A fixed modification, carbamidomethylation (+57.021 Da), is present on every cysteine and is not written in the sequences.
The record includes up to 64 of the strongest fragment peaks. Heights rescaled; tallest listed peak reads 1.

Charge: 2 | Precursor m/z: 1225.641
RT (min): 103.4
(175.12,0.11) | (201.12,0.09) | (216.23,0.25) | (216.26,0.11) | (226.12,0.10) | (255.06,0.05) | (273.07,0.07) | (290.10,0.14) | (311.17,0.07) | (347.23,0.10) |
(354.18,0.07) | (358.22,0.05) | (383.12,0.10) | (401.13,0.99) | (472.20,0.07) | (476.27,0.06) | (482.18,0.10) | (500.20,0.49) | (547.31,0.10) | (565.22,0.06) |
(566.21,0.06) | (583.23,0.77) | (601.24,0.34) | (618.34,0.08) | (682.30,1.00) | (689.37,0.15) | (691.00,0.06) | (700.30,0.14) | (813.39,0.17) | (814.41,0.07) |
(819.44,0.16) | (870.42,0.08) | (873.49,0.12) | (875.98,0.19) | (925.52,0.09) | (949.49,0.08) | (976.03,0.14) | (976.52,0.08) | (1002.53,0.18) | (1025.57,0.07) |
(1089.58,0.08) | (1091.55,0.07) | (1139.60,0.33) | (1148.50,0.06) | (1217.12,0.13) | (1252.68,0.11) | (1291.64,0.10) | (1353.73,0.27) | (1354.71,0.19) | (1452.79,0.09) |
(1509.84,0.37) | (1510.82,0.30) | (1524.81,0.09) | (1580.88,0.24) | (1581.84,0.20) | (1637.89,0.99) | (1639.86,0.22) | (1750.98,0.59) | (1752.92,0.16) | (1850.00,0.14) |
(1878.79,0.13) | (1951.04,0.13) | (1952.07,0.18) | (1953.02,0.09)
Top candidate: [Acetyl]-DDQVTVIGAGVTLHEALAAAESLK
Estimated confidence: highly likely
Chemical formula: C106H176N28O38
Theoretical neutral mass: 2449.2700 Da
Matched intensity: 75%
Taxon: Mus musculus
Neutral mass: 2449.267 Da
Residues the ladder does not order: D1-D2, A16-L17, S22-K24
Fragment ions:
347.23 y3 +SLK
476.27 y4 +E
547.31 y5 +A
618.34 y6 +A
689.37 y7 +A
873.49 y9 +AL
1002.53 y10 +E
1139.60 y11 +H
1252.68 y12 +L
1353.73 y13 +T
1452.79 y14 +V
1509.84 y15 +G
1580.88 y16 +A
1637.89 y17 +G
819.44 y17++
1750.98 y18 +I
875.98 y18++
1850.00 y19 +V
925.52 y19++
1951.04 y20 +T
976.03 y20++
1025.57 y21++ +V
273.07 b2 +[Acetyl]-DD
401.13 b3 +Q
500.20 b4 +V
601.24 b5 +T
700.30 b6 +V
813.39 b7 +I
870.42 b8 +G
255.06 b2-H2O
383.12 b3-H2O
482.18 b4-H2O
583.23 b5-H2O
682.30 b6-H2O
472.20 a4
1217.12 p-NH3++
201.12 internal VT

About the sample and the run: The sample was taken from Mus musculus. Experimental condition: strain: C57BL/6; material: jejunum enterocytes. The protein sample was treated with trypsin for digestion. For these spectra the fragmentation method was HCD.